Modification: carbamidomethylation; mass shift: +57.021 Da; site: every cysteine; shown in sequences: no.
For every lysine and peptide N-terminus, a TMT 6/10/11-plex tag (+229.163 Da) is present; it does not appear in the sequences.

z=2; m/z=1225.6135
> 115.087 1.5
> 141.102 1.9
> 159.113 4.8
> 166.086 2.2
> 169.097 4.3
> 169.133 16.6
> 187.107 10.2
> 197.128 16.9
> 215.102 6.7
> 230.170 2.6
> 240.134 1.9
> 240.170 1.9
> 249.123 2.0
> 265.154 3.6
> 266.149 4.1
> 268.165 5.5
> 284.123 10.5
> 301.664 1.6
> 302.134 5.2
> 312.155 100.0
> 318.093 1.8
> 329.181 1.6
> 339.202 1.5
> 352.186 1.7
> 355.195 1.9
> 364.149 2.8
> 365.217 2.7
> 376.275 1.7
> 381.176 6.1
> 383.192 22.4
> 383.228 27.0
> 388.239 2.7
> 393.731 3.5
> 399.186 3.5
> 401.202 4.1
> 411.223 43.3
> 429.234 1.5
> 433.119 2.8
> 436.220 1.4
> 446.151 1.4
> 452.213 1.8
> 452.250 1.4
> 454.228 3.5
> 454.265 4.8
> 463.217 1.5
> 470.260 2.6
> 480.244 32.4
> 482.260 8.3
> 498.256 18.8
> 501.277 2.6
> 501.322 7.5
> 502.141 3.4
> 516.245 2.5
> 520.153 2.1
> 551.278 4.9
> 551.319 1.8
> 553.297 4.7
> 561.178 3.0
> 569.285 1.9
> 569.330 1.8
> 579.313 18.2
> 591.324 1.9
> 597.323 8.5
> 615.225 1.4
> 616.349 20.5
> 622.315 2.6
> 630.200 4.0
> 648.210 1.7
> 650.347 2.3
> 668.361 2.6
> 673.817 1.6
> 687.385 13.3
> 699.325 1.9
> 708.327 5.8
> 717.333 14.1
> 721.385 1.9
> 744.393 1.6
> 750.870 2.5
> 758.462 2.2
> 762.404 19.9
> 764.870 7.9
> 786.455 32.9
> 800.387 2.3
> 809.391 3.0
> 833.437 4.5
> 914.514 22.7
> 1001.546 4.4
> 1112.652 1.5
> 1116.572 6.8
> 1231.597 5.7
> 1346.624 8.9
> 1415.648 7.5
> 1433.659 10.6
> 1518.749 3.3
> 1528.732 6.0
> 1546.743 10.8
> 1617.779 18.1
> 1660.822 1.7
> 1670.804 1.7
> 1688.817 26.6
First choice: GTIDAVQSDDDSIAAPVDVSVF
Probability: 0.99
Modified residues: only the fixed ones
Chemical formula: C103[13C]4H169N24[15N]O40
Monoisotopic mass: 2449.2063 Da
Precursor mass error: +2.5 ppm
Explained intensity: 62%
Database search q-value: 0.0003
From protein: C4-dicarboxylate ABC transporter (DQK91_17960, A0A6P1ZCY8)
Residues: 91-112
Species: Oceanidesulfovibrio marinus
Measured neutral mass: 2449.212 Da
Cleavage: one end was not made by the enzyme
Peak annotations:
312.16: int PVD
411.22: int PVDV
786.46: b(6)
1688.82: b(15)
914.51: b(7)
383.19: int APVD
616.35: b(4)
762.40: y(7)
498.26: int PVDVS
1617.78: b(14)
687.39: b(5)
1546.74: b(13)
1433.66: b(12)
284.12: int DVS-H2O
1346.62: b(11)
597.32: int PVDVSV
1415.65: b(12)-H2O
501.32: b(3)
1116.57: b(9)
1528.73: b(13)-H2O
1231.60: b(10)
268.17: int APV
302.13: int DVS
833.44: y(8)
1001.55: b(8)
401.20: int TIDA
265.15: y(2)
1518.75: a(13)
433.12: int SDDD
388.24: b(2)
230.17: cleaved tag
166.09: y(1)
758.46: a(6)
240.13: int AAP
318.09: int SDD
1670.80: b(15)-H2O
1660.82: a(15)
352.19: y(3)
744.39: y(7)-H2O
339.20: int AAPV
446.15: int QSDD

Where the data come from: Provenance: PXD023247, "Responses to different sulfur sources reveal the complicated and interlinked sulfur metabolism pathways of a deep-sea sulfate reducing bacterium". Biological source: Oceanidesulfovibrio marinus. Sample details: run type: fraction series; strain: CS1; material: cells. Proteins were subjected to digestion with trypsin. The spectra come from Q Exactive Plus, and fragmentation was by HCD.